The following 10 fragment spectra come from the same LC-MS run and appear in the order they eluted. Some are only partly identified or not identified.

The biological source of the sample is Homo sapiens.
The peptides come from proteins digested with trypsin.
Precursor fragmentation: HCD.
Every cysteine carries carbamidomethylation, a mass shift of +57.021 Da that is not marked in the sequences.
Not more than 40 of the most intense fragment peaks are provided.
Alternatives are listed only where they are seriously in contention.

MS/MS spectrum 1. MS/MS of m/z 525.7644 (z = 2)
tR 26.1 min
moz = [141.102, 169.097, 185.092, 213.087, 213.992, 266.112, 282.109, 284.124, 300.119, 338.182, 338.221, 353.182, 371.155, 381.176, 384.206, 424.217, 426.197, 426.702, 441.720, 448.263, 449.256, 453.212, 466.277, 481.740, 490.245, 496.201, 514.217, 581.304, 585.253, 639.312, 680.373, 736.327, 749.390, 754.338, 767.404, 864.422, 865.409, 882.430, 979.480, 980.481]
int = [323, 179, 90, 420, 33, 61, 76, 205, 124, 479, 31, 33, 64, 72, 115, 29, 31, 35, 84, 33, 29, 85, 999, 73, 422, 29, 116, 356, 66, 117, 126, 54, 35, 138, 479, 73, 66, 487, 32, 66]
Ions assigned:
466.277: y3
581.304: y4
680.373: y5
767.404: y6
384.206: y6^2
882.430: y7
441.720: y7^2
979.480: y8
490.245: y8^2
169.097: b2
284.124: b3
371.155: b4
585.253: b6
749.390: y6-18
864.422: y7-18
865.409: y7-17
266.112: b3-18
141.102: a2
185.092: int. PD-28
213.087: int. PD
282.109: int. PDS-18
300.119: int. PDS
514.217: int. PDSVD
Possible peptides:
- APDSVDYRK | 99%

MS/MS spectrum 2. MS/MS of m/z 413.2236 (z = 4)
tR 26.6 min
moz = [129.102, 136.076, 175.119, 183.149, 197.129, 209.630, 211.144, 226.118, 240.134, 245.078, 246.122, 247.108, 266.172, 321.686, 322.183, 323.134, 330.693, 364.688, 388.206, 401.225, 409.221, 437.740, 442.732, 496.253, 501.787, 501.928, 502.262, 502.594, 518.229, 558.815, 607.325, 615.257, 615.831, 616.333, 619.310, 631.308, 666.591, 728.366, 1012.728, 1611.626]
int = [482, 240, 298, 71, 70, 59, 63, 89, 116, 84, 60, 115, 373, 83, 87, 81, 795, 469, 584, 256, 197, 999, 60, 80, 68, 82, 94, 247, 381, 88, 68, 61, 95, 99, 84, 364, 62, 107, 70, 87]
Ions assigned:
175.119: y1
209.630: y3^2
266.172: y4^2
330.693: y5^2
388.206: y6^2
437.740: y7^2
501.787: y8^2
558.815: y9^2
615.831: y10^2
401.225: y3-17
321.686: y5-18^2
322.183: y5-17^2
607.325: y10-17^2
240.134: b2-17
245.078: int. DE
136.076: imm(Y)
616.333: y10^2 13C
Possible peptides:
- KQYNNKVDEISRR | 99%

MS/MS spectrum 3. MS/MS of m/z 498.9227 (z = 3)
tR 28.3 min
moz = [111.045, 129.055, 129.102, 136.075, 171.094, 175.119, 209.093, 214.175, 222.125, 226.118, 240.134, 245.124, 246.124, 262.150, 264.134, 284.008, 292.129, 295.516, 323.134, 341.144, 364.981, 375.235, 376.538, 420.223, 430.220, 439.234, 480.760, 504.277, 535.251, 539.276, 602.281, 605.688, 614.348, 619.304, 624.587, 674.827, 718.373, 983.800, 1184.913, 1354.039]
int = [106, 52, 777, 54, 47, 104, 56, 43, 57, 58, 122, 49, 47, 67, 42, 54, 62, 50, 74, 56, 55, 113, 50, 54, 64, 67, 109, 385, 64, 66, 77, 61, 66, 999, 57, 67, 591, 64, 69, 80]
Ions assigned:
175.119: y1
262.150: y2
375.235: y3
504.277: y4
619.304: y5
718.373: y6
480.760: y8^2
420.223: b3
535.251: b4
245.124: y2-17
602.281: y5-17
674.827: y11-18^2
240.134: b2-17
430.220: b7-17^2
264.134: int. QY-28
292.129: int. QY
136.075: imm(Y)
Possible peptides:
- KQYN(deam)NKVDEISR | 95%

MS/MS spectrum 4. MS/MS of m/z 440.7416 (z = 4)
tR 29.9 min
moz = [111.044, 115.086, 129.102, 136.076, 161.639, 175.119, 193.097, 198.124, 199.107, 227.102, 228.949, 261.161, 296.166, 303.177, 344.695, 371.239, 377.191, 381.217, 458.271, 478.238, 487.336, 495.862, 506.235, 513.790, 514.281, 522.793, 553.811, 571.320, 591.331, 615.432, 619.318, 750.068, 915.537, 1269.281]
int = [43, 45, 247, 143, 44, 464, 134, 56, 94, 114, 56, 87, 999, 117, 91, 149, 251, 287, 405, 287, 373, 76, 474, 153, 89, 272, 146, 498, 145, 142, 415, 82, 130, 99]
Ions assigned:
175.119: y1
487.336: y4
615.432: y5
915.537: y8
458.271: y8^2
522.793: y9^2
571.320: y10^2
381.217: y10^3
377.191: b3
506.235: b4
619.318: b5
513.790: y9-18^2
514.281: y9-17^2
193.097: a2
478.238: a4
199.107: int. PE-28
227.102: int. PE
136.076: imm(Y)
Possible peptides:
- GYREIPEGNEKALKR | 99%

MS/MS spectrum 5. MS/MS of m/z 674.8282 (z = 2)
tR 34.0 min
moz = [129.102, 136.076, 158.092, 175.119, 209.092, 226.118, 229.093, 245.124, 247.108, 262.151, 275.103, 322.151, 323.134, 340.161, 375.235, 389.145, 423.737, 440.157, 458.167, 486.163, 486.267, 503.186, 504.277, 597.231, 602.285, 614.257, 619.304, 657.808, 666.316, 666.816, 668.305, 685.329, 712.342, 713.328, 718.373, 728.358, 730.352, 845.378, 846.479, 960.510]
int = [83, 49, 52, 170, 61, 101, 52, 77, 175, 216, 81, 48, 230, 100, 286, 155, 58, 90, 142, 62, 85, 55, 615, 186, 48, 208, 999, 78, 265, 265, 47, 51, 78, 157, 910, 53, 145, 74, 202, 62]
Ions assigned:
175.119: y1
262.151: y2
375.235: y3
504.277: y4
619.304: y5
718.373: y6
423.737: y7^2
960.510: y8
275.103: b2
389.145: b3
503.186: b4
730.352: b6
845.378: b7
158.092: y1-17
245.124: y2-17
486.267: y4-18
486.163: b4-17
614.257: b5-17
712.342: b6-18
713.328: b6-17
247.108: a2
666.316: parent-17^2
229.093: int. NN
136.076: imm(Y)
666.816: parent-17^2 13C
Possible peptides:
- (pyro)-QYNNKVDEISR | 99%

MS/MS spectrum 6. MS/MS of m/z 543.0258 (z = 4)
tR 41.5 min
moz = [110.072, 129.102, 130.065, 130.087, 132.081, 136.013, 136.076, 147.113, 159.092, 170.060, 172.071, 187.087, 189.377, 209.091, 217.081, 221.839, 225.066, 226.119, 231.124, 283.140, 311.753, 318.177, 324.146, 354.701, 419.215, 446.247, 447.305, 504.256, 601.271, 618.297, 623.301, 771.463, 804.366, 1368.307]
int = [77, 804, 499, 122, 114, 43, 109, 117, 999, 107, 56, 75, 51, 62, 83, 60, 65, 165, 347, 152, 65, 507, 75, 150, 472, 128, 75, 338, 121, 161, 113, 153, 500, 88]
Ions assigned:
147.113: y1
318.177: y3
504.256: y4
618.297: y5
804.366: y7
172.071: b2
623.301: b5
129.102: y1-18
130.087: y1-17
601.271: y5-17
283.140: b3-17
419.215: b4-18
324.146: int. HW
110.072: imm(H)
159.092: imm(W)
Possible peptides:
- GNKHWIIKNSWGENWGNK as its M+1 isotope | 90%

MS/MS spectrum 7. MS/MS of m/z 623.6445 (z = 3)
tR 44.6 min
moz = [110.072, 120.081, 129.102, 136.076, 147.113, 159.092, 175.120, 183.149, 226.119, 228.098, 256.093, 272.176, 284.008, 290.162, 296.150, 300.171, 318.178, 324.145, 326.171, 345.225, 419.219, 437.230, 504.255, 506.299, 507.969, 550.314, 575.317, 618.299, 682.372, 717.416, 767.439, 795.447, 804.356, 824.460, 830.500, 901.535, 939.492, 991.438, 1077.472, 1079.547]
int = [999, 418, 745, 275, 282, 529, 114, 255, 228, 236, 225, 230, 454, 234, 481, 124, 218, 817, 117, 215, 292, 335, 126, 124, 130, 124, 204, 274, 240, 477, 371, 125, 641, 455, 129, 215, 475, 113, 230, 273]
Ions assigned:
147.113: y1
318.178: y3
504.255: y4
618.299: y5
804.356: y7
1077.472: y9
324.145: b2
437.230: b3
550.314: b4
129.102: y1-18
419.219: b3-18
296.150: a2
272.176: int. WI-28
300.171: int. WI
110.072: imm(H)
159.092: imm(W)
Possible peptides:
- HWIIKNSWGENWGNK | 99%

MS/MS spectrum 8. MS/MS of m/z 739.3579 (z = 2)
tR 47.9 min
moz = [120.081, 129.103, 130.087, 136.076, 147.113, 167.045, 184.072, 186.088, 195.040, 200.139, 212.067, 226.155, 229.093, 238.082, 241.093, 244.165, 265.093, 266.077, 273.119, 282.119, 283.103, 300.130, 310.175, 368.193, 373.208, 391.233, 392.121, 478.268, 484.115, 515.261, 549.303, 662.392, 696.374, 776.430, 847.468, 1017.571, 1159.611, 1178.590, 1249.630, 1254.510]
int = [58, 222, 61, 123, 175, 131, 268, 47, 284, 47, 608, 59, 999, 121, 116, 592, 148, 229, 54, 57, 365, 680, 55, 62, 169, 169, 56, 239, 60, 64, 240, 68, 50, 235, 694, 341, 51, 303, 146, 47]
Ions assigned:
147.113: y1
244.165: y2
391.233: y3
478.268: y4
549.303: y5
662.392: y6
776.430: y7
847.468: y8
1017.571: y10
229.093: b2
300.130: b3
129.103: y1-18
130.087: y1-17
226.155: y2-18
212.067: b2-17
282.119: b3-18
283.103: b3-17
186.088: int. NA
120.081: imm(F)
Possible peptides:
- NNACGIANLASFPK as its M+1 isotope | 60%
- NNACGIAN(deam)LASFPK | 30%

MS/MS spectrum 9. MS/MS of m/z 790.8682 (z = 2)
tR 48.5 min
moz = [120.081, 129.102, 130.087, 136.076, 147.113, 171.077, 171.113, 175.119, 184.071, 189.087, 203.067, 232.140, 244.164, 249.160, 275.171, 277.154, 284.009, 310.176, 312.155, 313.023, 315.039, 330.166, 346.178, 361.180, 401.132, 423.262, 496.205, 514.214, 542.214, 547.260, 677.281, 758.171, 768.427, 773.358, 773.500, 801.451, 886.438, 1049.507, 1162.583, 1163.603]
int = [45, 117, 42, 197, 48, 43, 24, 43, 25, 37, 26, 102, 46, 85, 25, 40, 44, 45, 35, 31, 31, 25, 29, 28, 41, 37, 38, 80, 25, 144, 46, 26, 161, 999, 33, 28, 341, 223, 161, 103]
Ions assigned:
175.119: y1
232.140: y2
361.180: y3
547.260: y4
773.358: y6
886.438: y7
1049.507: y8
1162.583: y9
203.067: b2
401.132: b4-18
514.214: b5-18
677.281: b6-18
249.160: int. LY-28
277.154: int. LY
312.155: int. DTL-18
330.166: int. DTL
136.076: imm(Y)
Possible peptides:
- SN(deam)DTLYIPEWEGR | 99%

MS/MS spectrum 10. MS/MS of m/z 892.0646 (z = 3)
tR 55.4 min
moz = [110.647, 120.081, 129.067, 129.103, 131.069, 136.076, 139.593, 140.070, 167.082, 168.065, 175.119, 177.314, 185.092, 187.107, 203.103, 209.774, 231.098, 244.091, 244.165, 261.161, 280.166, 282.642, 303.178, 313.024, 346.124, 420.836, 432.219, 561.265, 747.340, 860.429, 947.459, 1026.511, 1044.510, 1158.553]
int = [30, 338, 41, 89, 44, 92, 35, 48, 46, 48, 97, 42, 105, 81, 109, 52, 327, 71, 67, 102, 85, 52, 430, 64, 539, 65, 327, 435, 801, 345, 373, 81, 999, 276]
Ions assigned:
175.119: y1
303.178: y2
432.219: y3
561.265: y4
747.340: y5
860.429: y6
947.459: y7
1044.510: y8
1158.553: y9
231.098: b2
346.124: b3
1026.511: y8-18
203.103: a2
167.082: int. PS-18
185.092: int. PS
244.091: int. NE
261.161: int. FI
120.081: imm(F)
Possible peptides:
- TEDVMFISDNESFNPSLWEEQR as its M+1 isotope | 90%